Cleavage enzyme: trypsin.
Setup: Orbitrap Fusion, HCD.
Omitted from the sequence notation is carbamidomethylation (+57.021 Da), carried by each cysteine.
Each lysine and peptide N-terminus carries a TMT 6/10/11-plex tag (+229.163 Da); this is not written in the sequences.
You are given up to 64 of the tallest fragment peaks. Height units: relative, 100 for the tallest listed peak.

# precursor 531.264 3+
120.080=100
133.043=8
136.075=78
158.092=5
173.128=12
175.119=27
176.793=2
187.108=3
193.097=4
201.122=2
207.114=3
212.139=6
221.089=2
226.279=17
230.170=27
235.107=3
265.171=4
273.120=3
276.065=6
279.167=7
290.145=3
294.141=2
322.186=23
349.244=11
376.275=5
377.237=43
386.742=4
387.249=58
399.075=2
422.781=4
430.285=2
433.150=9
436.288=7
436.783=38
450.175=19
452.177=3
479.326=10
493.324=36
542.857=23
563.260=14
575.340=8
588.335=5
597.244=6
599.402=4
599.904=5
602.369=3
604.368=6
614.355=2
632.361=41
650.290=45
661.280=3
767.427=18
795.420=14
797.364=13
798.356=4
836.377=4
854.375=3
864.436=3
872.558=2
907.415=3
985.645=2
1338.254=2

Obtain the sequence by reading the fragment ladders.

Precursor m/z = 531.264, charge = 3+, neutral mass = 1590.770 Da.

With water plus a proton (19.018) as the starting point, the y ladder from the C-terminus reads:
y1 175.119: +156.101 = R
y2 290.145: +115.026 = D
y3 450.175: +160.030 = C(+57.02)
y4 563.260: +113.085 = L/I
y5 650.290: +87.030 = S
y6 797.364: +147.074 = F
The gap from the last y ion to the whole peptide (MH+) is 794.41, which corresponds to a gap (residues unknown)

The b ladder begins at 1.007 (a proton) and is read from the N-terminus:
b1 377.237: +376.230 = F with the terminal +229.16
b3 575.340: +198.103 = a gap (could be P + T, in either order)
b4 632.361: +57.021 = G
b5 795.420: +163.059 = Y

Result: F[198.103]GYFSLCDR, incomplete where a mass is shown. L is written for L/I.

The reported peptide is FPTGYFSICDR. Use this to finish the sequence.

Gap 198.103 -> PT (198.100)
Calculated mass 1590.770 Da; observed 1590.770 Da.

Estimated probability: 99%
Fragment ions:
y1	175.119
y2	290.145
y3	450.175
y4	563.260
y5	650.290
y6	797.364
b1	377.237
b3	575.340
b4	632.361
b5	795.420
y1-NH3	158.092
y2-NH3	273.120
y3-NH3	433.150
a1	349.244
a4	604.368
a5	767.427
int SI-CO	173.128
int GY-CO	193.097
int SI	201.122
int FS-CO	207.114
int GY	221.089
int FS	235.107
int CD	276.065
immonium F	120.080
immonium C(cam)	133.043
immonium Y	136.075
intact tag	230.170